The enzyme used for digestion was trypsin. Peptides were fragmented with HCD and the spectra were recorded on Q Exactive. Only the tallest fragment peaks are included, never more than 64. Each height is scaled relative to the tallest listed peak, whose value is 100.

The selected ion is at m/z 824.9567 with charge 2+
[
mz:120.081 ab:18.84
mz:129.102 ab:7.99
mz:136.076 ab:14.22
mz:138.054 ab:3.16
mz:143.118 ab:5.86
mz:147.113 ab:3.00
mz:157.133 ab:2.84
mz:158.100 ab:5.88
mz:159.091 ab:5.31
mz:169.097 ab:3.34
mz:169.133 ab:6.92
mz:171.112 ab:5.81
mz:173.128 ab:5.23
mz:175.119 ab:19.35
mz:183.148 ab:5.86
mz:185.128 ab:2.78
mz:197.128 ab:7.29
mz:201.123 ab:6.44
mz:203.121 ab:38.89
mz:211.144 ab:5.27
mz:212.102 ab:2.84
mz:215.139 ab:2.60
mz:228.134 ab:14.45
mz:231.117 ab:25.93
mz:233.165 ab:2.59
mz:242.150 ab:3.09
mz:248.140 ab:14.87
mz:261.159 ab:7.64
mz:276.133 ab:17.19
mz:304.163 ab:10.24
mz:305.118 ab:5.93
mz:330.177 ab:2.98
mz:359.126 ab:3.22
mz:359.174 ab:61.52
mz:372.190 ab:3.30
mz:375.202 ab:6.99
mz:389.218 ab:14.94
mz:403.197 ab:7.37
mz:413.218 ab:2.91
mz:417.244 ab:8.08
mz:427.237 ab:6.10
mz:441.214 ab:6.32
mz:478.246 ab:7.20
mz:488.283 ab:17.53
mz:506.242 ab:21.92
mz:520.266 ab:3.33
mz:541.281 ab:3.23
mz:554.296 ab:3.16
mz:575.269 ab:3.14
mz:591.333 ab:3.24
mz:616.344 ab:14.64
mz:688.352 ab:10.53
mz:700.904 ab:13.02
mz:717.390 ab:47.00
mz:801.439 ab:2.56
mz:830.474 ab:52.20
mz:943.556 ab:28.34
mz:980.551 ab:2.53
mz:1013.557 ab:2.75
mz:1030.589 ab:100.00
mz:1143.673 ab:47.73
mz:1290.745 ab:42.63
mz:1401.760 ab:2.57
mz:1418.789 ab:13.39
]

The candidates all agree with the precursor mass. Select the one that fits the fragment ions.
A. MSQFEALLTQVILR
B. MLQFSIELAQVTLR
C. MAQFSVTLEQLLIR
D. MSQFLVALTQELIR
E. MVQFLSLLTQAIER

E (MVQFLSLLTQAIER). Matched ions (b and y): 1 for A, 2 for B, 1 for C, 2 for D and 15 for E.

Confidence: secure
Peak identities:
175.12: y1 +R
304.16: y2 +E
417.24: y3 +I
488.28: y4 +A
616.34: y5 +Q
717.39: y6 +T
830.47: y7 +L
943.56: y8 +L
1030.59: y9 +S
1143.67: y10 +L
1290.75: y11 +F
1418.79: y12 +Q
231.12: b2 +MV
359.17: b3 +Q
506.24: b4 +F
1013.56: y9-17
700.90: y12-18^2+
688.35: b6-18
801.44: b7-18
203.12: a2
478.25: a4
157.13: AI-28 internal
173.13: LS-28 internal
185.13: AI internal
197.13: LT-18 internal
201.12: LS internal
215.14: LT internal
228.13: VQ internal
233.17: FL-28 internal
248.14: QF-28 internal
261.16: FL internal
276.13: QF internal
375.20: VQF internal
389.22: QFL internal
120.08: F immonium